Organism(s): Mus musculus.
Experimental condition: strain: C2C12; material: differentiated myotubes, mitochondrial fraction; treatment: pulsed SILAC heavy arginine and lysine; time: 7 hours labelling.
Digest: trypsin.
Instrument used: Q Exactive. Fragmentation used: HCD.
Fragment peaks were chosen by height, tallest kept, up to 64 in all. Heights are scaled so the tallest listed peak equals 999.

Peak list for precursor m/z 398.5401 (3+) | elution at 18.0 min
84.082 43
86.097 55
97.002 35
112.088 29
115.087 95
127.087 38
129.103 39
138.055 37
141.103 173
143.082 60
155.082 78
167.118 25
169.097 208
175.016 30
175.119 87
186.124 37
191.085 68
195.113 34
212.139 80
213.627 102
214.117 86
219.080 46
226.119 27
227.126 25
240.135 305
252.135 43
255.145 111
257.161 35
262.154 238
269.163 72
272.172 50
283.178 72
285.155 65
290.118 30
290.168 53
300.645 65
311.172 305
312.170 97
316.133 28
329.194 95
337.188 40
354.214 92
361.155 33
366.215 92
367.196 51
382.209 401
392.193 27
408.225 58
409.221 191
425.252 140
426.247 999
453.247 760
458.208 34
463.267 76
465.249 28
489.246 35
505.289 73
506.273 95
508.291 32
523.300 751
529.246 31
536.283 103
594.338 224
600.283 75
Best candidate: PAAAAAM[Oxidation]APPGPR (very strong)
Mods: oxidation on M7; Mass error: -3.2 ppm; Backbone bonds with an ion: 11 of 12; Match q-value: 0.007; Measured neutral mass: 1192.598 Da; Peptide ends: one end was not made by the enzyme
Peak labels:
84.082 43 ?
86.097 55 ?
97.002 35 ?
112.088 29 imm R-17
115.087 95 int(AA-28)
127.087 38 int(PG-28)
129.103 39 ?
138.055 37 ?
141.103 173 a2
143.082 60 int(AA)
155.082 78 int(PG)
167.118 25 int(PP-28)
169.097 208 b2
175.016 30 ?
175.119 87 y1
186.124 37 ?
191.085 68 int(AM[Oxidation]-28)
195.113 34 int(PP)
212.139 80 a3
213.627 102 y4^2
214.117 86 int(AAA)
219.080 46 int(AM[Oxidation])
226.119 27 ?
227.126 25 ?
240.135 305 b3
252.135 43 int(PPG)
255.145 111 y2-17
257.161 35 ?
262.154 238 y5^2
269.163 72 ?
272.172 50 y2
283.178 72 a4
285.155 65 int(AAAA)
290.118 30 int(AAM[Oxidation])
290.168 53 ?
300.645 65 ?
311.172 305 b4
312.170 97 y3-17
316.133 28 int(M[Oxidation]AP)
329.194 95 y3
337.188 40 ?
354.214 92 a5
361.155 33 int(AAAM[Oxidation])
366.215 92 ?
367.196 51 ?
382.209 401 b5
392.193 27 ?
408.225 58 ?
409.221 191 y4-17
425.252 140 a6
426.247 999 y4
453.247 760 b6
458.208 34 ?
463.267 76 ?
465.249 28 ?
489.246 35 ?
505.289 73 ?
506.273 95 y5-17
508.291 32 ?
523.300 751 y5
529.246 31 ?
536.283 103 b7-64
594.338 224 y6
600.283 75 b7